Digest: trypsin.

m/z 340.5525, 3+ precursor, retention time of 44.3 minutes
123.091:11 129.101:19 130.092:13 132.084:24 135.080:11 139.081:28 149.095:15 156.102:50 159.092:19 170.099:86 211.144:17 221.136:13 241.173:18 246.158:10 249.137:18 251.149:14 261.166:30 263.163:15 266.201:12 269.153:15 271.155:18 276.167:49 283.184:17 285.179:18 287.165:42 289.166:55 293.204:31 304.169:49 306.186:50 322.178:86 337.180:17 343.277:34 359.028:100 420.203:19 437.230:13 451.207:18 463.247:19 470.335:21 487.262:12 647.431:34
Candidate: WIHLPIIK
Reliability: possible, 45%
Alternative assignments: anything else - possible, 55%
Neutral mass: 1018.636 Da
Matched peaks: 129.101 y1-H2O | 159.092 W immonium | 437.230 b3 | 470.335 y4